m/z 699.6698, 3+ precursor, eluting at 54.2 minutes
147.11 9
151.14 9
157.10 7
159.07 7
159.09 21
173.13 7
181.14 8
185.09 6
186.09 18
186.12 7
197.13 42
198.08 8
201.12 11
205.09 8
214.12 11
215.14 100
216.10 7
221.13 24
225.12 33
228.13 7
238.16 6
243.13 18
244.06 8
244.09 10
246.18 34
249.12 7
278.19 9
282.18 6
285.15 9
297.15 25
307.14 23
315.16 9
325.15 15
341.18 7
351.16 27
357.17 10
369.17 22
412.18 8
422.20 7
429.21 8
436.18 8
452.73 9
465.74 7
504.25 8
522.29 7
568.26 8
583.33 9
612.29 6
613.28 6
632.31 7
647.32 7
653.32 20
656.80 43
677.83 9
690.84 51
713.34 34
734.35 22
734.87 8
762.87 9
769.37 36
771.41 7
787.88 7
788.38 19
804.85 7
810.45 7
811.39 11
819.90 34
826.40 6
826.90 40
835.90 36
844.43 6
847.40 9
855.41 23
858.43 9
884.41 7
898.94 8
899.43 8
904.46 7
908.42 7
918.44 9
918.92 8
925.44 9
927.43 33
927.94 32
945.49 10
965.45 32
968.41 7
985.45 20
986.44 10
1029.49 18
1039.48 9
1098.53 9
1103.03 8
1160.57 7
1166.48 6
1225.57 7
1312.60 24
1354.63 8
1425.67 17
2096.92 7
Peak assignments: 147.11 is y1, 159.09 is imm(W), 198.08 is GSA-H2O internal, 215.14 is a2, 216.10 is GSA internal, 225.12 is b2-H2O, 243.13 is b2, 246.18 is y2, 285.15 is ANV internal, 369.17 is b4-H2O, 522.29 is y4, 613.28 is y9++, 653.32 is b7-H2O, 656.80 is y10++, 713.34 is y11++, 762.87 is y12++, 787.88 is b14++, 788.38 is y6, 811.39 is y13-NH3++, 819.90 is y13++, 855.41 is y14++, 898.94 is y15++, 908.42 is y7-NH3, 918.44 is y16-H2O++, 918.92 is y16-NH3++, 925.44 is y7, 927.43 is y16++, 1039.48 is y8, 1225.57 is y9, 1312.60 is y10, 1425.67 is y11
Interpretation: ELGSANVISWNHHEFEVK selected as M+1 - 0.90
Molecular formula: C94H138N26O29 | Monoisotopic mass: 2095.0123 Da | Intensity explained: 41% | Bonds covered: 14 of 17 | Protein: DnaJ homolog subfamily C member 13 (DNAJC13, O75165) | Residues: 800-817 | Taxon: Homo sapiens | Measured neutral mass: 2095.988 Da (M+1 peak)

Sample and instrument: The biological material was derived from Homo sapiens. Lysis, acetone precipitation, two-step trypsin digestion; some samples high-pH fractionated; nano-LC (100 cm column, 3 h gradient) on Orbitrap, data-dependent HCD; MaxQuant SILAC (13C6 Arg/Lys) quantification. The sample: strain: HCA2-hTert; material: primary fibroblasts; genotype: wild type; treatment: heavy SILAC labeling (13C6 Arg, 13C6 Lys); time: 4 days of labeling; medium: SILAC MEM with 15% dialyzed FBS; setting: confluent quiescent culture; fraction: 5. For digestion, trypsin was used. The method of fragmentation was HCD.